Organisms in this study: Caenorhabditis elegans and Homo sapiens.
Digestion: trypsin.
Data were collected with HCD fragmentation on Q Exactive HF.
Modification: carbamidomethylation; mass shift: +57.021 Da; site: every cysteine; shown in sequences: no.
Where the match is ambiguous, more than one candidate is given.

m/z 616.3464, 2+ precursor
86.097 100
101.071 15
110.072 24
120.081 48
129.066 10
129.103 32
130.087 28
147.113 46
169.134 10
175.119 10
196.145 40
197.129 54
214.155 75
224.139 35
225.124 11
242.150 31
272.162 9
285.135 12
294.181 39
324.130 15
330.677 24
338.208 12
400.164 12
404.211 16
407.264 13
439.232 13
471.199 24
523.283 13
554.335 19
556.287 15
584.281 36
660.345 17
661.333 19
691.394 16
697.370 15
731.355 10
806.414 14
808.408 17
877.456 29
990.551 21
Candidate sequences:
1. QLIADHFLFK: 0.99
Precursor mass error: +1.7 ppm; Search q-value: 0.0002; Order taken from the database: Q1-L2
Explained peaks:
86.10,imm. L/I
101.07,a1
110.07,imm. H
120.08,imm. F
129.10,y1-H2O
130.09,y1-NH3
147.11,y1
214.16,a2
224.14,b2-H2O
225.12,b2-NH3
242.15,b2
285.14,internal HF
294.18,y2
324.13,internal ADH
330.68,b6-H2O 2+
338.21,b3-NH3
400.16,internal DHF
404.21,b7-H2O 2+
407.26,y3
439.23,y7 2+
471.20,internal ADHF
523.28,b5-H2O
554.34,y4
660.35,b6-H2O
661.33,b6-NH3
691.39,y5
806.41,y6
808.41,b7-NH3
877.46,y7
990.55,y8